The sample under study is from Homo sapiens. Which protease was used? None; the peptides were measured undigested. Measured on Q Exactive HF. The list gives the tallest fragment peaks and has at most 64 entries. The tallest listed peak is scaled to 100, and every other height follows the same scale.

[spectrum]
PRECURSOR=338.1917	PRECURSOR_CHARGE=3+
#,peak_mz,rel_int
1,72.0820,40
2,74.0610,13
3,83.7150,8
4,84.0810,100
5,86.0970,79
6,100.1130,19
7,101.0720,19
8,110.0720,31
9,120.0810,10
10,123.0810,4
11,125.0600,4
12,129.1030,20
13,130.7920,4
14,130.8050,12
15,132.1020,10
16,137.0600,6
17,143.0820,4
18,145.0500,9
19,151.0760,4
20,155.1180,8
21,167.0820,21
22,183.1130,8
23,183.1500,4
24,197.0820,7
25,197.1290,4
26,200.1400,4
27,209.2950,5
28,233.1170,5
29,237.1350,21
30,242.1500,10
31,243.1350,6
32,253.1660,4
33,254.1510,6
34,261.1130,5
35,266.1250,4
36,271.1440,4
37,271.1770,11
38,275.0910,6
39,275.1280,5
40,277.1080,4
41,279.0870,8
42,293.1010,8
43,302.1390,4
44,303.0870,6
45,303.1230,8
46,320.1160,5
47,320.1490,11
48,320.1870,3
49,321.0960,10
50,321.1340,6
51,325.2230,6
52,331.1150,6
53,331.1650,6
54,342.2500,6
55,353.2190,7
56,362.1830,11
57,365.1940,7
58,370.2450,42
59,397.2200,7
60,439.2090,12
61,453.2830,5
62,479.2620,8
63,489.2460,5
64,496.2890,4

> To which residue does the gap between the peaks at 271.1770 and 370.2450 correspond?
Delta = 99.0680; match: valine (V) (residue mass 99.0684).

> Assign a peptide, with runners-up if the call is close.
KAAVM[Oxidation]VHQL
Confidence in the match: 99%

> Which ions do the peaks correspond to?
imm. V (72.0820); imm. K-NH3 (84.0810); imm. L/I (86.0970); imm. Q (101.0720); imm. H (110.0720); y1+ (132.1020); b2-NH3+ (183.1130); b2+ (200.1400); y2-H2O+ (242.1500); y2-NH3+ (243.1350); b3-H2O+ (253.1660); b3-NH3+ (254.1510); b3+ (271.1770); a4+ (342.2500); b4-NH3+ (353.2190); int. VHQ (365.1940); b4+ (370.2450); y3+ (397.2200); b5-CH4SO+ (453.2830); y4-NH3+ (479.2620); y4+ (496.2890)

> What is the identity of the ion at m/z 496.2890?
The peak at m/z 496.2890 is y4+: the last 4 residues (VHQL), charge 1+.

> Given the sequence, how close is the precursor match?
The calculated m/z is 338.1918, so the error is -0.3 ppm.

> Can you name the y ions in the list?
y1, y3 and y4.

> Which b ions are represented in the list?
b2, b3 and b4.